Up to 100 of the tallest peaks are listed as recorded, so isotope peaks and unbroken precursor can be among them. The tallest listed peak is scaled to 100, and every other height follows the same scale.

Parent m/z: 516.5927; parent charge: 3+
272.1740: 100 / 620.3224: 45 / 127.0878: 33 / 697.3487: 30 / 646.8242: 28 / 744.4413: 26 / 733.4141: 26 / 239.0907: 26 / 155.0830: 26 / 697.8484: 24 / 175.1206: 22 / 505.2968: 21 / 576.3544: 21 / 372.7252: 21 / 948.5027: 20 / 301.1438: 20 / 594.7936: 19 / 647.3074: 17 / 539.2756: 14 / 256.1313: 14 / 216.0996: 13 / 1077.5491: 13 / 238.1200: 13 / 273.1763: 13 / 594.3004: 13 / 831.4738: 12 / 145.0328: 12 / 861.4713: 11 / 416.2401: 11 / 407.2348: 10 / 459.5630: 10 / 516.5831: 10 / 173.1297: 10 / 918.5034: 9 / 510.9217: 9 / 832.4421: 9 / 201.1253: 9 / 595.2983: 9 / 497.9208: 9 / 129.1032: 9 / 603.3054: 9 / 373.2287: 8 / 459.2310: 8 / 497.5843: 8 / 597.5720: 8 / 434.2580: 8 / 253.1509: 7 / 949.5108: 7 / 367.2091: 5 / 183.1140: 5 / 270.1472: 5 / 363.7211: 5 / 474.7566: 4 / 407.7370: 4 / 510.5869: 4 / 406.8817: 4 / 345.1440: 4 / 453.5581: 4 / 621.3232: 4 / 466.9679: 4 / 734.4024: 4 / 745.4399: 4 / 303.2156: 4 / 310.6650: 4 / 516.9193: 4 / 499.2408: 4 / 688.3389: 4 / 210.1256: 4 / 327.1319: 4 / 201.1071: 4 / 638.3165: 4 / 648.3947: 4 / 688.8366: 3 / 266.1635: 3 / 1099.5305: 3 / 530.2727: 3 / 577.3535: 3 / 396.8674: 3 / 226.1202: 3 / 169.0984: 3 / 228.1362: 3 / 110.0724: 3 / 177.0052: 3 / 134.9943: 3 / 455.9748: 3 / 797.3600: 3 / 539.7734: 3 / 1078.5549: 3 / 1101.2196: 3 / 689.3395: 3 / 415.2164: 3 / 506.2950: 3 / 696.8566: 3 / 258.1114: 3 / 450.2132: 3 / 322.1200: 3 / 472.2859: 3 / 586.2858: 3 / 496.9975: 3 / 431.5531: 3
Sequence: GPTSQESQLN(deam)AMKR
Certainty: firm
Chemical formula: C62H106N20O24S
Theoretical neutral mass: 1546.7410 Da
Error: +9.9 ppm
Intensity explained: 51%
Order not fixed by the main ion series: none
Interpreted peaks:
a2: 127.0878
b2: 155.0830
y1: 175.1206
internal SQ: 216.0996
a3: 228.1362
b3-18: 238.1200
y4(2+): 253.1509
b3: 256.1313
internal QE: 258.1114
y2: 303.2156
y5(2+): 310.6650
internal SQE-18: 327.1319
internal SQE: 345.1440
y6(2+): 367.2091
y11(3+): 431.5531
y3: 434.2580
y8(2+): 474.7566
y13(3+): 497.5843
y13(3+) isotope: 497.9208
y4: 505.2968
parent-18(3+): 510.5869
parent-17(3+): 510.9217
y9-18(2+): 530.2727
y9(2+): 539.2756
y9(2+) isotope: 539.7734
y10-18(2+): 594.3004
y10-17(2+): 594.7936
y10-17(2+) isotope: 595.2983
y10(2+): 603.3054
y5: 620.3224
y5 isotope: 621.3232
y11-17(2+): 638.3165
y11(2+): 646.8242
y12-18(2+): 688.3389
y12-18(2+) isotope: 688.8366
y12-18(2+) 2nd isotope: 689.3395
y12(2+): 697.3487
y12(2+) isotope: 697.8484
y6: 733.4141
b8-18: 797.3600
y7: 861.4713
y8: 948.5027
y8 isotope: 949.5108
y9: 1077.5491
y9 isotope: 1078.5549

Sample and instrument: The sample originates from Homo sapiens. Peptides were generated by digestion with trypsin. Fragmentation used: HCD.